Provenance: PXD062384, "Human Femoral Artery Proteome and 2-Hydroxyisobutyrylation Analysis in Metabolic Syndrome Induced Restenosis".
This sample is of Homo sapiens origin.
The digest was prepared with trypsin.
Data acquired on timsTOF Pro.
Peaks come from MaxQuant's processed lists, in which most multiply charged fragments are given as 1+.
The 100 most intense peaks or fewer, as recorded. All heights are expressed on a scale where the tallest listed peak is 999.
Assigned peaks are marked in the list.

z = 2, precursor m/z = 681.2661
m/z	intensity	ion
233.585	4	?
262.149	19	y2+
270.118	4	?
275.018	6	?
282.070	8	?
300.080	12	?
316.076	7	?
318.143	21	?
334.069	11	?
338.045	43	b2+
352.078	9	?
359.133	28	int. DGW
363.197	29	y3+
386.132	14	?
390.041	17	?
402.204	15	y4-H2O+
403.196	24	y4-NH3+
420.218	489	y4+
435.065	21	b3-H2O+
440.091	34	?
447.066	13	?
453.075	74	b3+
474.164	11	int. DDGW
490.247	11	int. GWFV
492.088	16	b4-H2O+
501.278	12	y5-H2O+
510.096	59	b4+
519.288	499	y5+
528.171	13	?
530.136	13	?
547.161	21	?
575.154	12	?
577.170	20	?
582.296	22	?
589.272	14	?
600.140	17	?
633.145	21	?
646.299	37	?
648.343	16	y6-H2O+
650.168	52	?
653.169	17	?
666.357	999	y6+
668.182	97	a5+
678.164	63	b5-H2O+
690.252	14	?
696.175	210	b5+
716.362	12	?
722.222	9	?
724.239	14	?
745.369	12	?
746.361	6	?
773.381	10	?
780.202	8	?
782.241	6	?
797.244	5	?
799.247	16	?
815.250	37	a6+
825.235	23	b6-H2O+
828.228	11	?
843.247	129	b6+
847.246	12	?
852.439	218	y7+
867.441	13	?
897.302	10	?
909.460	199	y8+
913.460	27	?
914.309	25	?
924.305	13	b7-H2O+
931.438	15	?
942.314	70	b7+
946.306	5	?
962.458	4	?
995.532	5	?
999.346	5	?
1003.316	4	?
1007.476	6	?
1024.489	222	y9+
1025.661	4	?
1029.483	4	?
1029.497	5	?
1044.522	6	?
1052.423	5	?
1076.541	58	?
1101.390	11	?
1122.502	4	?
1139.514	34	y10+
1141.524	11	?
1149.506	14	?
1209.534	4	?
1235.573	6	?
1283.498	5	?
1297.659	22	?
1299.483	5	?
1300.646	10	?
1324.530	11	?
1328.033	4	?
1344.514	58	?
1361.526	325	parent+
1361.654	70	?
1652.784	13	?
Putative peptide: C(+119.00)DDGWFVGTSR, probability 90%
PTMs: cysteinylation on C1
Elemental formula: C56H80N16O20S2
Precursor mass error: +0.0 ppm
Explained intensity: 80%
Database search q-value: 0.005
Measured neutral mass: 1360.518 Da